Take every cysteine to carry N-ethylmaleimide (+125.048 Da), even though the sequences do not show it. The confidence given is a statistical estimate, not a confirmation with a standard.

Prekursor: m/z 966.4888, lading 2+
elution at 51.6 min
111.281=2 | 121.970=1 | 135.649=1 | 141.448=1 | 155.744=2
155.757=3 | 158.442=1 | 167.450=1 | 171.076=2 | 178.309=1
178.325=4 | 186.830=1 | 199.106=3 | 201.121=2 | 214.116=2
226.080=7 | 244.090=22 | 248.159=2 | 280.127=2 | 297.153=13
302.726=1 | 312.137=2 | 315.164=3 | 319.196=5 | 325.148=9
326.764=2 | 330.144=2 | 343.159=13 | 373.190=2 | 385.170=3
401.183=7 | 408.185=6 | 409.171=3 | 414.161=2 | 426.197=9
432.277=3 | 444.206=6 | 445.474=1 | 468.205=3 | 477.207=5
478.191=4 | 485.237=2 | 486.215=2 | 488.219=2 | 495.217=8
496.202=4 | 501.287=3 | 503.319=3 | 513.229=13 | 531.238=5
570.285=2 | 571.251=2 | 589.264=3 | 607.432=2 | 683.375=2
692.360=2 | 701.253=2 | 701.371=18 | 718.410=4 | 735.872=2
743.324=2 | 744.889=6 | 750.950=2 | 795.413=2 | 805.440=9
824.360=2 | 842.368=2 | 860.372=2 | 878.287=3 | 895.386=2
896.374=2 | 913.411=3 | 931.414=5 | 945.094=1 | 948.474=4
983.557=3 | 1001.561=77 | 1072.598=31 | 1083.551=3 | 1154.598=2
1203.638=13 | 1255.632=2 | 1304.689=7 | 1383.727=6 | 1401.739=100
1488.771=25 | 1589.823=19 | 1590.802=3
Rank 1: ENVTSPTMAPVSSQALATK - firm, 99%
Theoretical neutral mass: 1930.9670 Da | Mass error: -2.0 ppm | Share of listed intensity explained: 78% | Neutral mass: 1930.963 Da
Peak assignments: 248.159 is y2, 319.196 is y3, 432.277 is y4, 503.319 is y5, 718.410 is y7, 805.440 is y8, 1001.561 is y10, 501.287 is y10²⁺, 1072.598 is y11, 1203.638 is y12, 1304.689 is y13, 1401.739 is y14, 701.371 is y14²⁺, 1488.771 is y15, 744.889 is y15²⁺, 1589.823 is y16, 795.413 is y16²⁺, 244.090 is b2, 343.159 is b3, 444.206 is b4, 531.238 is b5, 860.372 is b8, 931.414 is b9, 983.557 is y10-H2O, 1383.727 is y14-H2O, 692.360 is y14-H2O²⁺, 735.872 is y15-H2O²⁺, 226.080 is b2-H2O, 325.148 is b3-H2O, 426.197 is b4-H2O, 513.229 is b5-H2O, 842.368 is b8-H2O, 913.411 is b9-H2O, 315.164 is a3, 199.106 is int. PT, 214.116 is int. NV, 401.183 is int. PTMA, 570.285 is int. PVSSQA

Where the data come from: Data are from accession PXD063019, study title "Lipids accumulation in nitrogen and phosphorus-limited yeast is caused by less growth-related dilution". The study covers Yarrowia lipolytica and Rhodotorula toruloides. Peptides were produced with trypsin as the protease. Ions fragmented via HCD.